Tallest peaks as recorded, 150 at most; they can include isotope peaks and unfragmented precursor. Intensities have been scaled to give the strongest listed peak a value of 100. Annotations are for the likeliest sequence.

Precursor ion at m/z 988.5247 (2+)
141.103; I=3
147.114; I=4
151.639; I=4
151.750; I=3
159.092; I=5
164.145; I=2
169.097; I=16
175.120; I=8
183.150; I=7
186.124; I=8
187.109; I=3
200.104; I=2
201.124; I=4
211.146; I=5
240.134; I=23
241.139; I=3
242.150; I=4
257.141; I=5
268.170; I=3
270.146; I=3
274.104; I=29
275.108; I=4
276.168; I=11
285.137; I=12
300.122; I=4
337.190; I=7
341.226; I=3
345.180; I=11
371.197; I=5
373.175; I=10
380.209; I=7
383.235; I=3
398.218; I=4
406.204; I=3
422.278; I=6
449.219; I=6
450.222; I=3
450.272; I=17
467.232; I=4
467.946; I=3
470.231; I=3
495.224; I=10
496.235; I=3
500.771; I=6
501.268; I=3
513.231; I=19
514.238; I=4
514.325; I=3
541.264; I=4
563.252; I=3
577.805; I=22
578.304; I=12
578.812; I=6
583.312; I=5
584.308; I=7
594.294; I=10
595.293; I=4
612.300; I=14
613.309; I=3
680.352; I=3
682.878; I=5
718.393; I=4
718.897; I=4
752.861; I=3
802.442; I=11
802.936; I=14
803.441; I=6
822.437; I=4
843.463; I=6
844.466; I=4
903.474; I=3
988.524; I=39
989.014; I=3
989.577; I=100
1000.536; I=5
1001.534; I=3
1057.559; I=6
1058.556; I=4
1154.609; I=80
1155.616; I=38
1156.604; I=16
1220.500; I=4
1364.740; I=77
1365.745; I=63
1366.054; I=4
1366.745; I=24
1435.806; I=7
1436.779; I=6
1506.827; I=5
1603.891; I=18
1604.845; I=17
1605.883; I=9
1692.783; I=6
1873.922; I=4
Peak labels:
| m/z | ion |
|---|---|
| 141.103 | int(PA-CO) |
| 169.097 | int(PA) |
| 175.120 | y1 |
| 183.150 | int(PL-CO) |
| 211.146 | int(PL) |
| 240.134 | int(PAA) |
| 241.139 | int(PAA) isotope |
| 274.104 | b3 |
| 275.108 | b3 isotope |
| 276.168 | y2 |
| 337.190 | int(PAAP) |
| 345.180 | a4 |
| 373.175 | b4 |
| 450.272 | int(PAAPL) |
| 470.231 | b5 |
| 541.264 | b6 |
| 577.805 | y11++ |
| 578.304 | y11++ isotope |
| 584.308 | a7 |
| 594.294 | b7-H2O |
| 595.293 | b7-H2O isotope |
| 612.300 | b7 |
| 613.309 | b7 isotope |
| 682.878 | y13++ |
| 718.393 | y14++ |
| 718.897 | y14++ isotope |
| 802.442 | y16++ |
| 802.936 | y16++ isotope |
| 803.441 | y16++ 2nd isotope |
| 822.437 | b9 |
| 843.463 | y17-NH3++ |
| 903.474 | y8 |
| 988.524 | parent++ |
| 1000.536 | y9 |
| 1001.534 | y9 isotope |
| 1057.559 | y10 |
| 1058.556 | y10 isotope |
| 1154.609 | y11 |
| 1155.616 | y11 isotope |
| 1364.740 | y13 |
| 1365.745 | y13 isotope |
| 1366.745 | y13 2nd isotope |
| 1435.806 | y14 |
| 1506.827 | y15 |
| 1603.891 | y16 |
First choice: TGDVPAAPLPGPPNITMATR [0.99]
Formula: C86H142N24O27S; Calculated mass: 1975.0197 Da; Mass error: +7.7 ppm; From protein: Serine/threonine-protein phosphatase 4 regulatory subunit 1 (Ppp4r1, Q8K2V1); Position in protein: 486-505; Precursor neutral mass: 1975.035 Da

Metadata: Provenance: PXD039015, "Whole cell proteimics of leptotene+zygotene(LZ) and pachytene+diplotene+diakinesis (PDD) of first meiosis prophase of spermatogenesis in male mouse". The sample was taken from Mus musculus. Proteolysis was carried out with trypsin. Acquisition details: instrument Q Exactive Plus, fragmentation HCD.